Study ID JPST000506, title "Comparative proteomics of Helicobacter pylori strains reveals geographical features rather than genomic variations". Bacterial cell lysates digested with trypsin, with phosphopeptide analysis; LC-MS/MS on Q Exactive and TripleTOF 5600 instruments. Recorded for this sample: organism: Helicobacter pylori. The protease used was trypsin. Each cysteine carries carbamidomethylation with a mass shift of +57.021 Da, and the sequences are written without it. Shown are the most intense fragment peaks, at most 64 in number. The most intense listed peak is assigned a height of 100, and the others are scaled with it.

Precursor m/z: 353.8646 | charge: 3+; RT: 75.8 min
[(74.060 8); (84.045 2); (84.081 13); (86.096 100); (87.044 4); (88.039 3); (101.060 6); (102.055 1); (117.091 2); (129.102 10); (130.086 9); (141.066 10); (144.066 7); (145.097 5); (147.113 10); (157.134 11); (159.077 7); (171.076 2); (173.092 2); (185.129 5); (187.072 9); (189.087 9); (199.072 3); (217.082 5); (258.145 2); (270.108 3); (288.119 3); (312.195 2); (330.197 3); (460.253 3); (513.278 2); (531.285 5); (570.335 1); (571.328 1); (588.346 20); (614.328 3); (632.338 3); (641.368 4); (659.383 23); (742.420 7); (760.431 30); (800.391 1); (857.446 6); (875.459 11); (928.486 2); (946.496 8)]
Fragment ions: 86.096 [immonium L/I] | 760.431 [y7] | 659.383 [y6] | 588.346 [y5] | 84.081 [immonium K-NH3] | 875.459 [y8] | 157.134 [a2] | 129.102 [y1-H2O] | 147.113 [y1] | 130.086 [y1-NH3] | 187.072 [internal-AD] | 189.087 [internal-DT-CO] | 74.060 [y1^2] | 946.496 [y9] | 159.077 [internal-AD-CO] | 742.420 [y7-H2O] | 857.446 [y8-H2O] | 185.129 [b2] | 145.097 [internal-TA-CO] | 217.082 [internal-DT] | 641.368 [y6-H2O] | 270.108 [internal-ADT-H2O] | 330.197 [y6^2] | 199.072 [internal-DT-H2O] | 288.119 [internal-ADT] | 88.039 [immonium D] | 84.045 [immonium E-H2O] | 928.486 [y9-H2O] | 173.092 [internal-TA] | 258.145 [y2-H2O] | 102.055 [immonium E] | 570.335 [y5-H2O]
Candidate: IADTAGRVEK
Reliability: 0.99
Modifications: none
Calculated mass: 1058.5720 Da
Precursor mass error: -0.0 ppm
Share of listed intensity explained: 87%
Cleavages seen: 6 of 9
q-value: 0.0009
Organism: Helicobacter pylori
Order not fixed by the main ion series: G6-E9